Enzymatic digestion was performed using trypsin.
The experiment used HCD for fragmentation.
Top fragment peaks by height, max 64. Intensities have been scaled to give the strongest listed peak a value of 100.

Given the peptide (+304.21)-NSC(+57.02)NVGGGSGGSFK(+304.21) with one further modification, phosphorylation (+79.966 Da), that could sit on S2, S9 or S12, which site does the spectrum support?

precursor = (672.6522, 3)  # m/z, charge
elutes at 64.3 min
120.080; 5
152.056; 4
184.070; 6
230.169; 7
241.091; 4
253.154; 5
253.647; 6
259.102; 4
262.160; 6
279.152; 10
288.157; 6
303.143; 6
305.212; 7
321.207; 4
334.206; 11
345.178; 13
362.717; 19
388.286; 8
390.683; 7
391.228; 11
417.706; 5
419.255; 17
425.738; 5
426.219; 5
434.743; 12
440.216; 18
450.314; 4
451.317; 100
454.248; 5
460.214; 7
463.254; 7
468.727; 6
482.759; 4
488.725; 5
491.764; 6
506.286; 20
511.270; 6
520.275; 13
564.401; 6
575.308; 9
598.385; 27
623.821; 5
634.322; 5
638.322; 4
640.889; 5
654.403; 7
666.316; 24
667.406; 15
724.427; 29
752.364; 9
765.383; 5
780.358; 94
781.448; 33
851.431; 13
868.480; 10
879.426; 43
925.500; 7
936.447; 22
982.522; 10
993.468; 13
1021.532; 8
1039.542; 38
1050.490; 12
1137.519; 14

The site that agrees with y5(2+) at 440.216 and y3 at 765.383 is S12 and not S9. When tested against b3 at 666.316, b4 at 780.358 and b5 at 879.426, the placement at S12 holds and the placement at S2 does not. The modification lies on S12, hence (+304.21)-NSC(+57.02)NVGGGSGGS(+79.97)FK(+304.21).

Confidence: 95%
Assignments: {"451.317": "y1", "780.358": "b4", "879.426": "b5", "1039.542": "y9-H3PO4", "781.448": "y5-H3PO4", "724.427": "y4-H3PO4", "598.385": "y2", "666.316": "b3", "936.447": "b6", "506.286": "b2", "362.717": "y4-H3PO4(2+)", "440.216": "y5(2+)", "419.255": "b1", "667.406": "y3-H3PO4", "1137.519": "b9", "851.431": "a5", "993.468": "b7", "520.275": "y9-H3PO4(2+)", "434.743": "y6-H3PO4(2+)", "1050.490": "b8", "391.228": "y5-H3PO4(2+)", "334.206": "y3-H3PO4(2+)", "982.522": "y8-H3PO4", "868.480": "y6-H3PO4", "752.364": "a4", "305.212": "tag ion", "925.500": "y7-H3PO4", "463.254": "y7-H3PO4(2+)", "491.764": "y8-H3PO4(2+)", "120.080": "imm F", "765.383": "y3", "638.322": "a3", "259.102": "internal-GGGS"}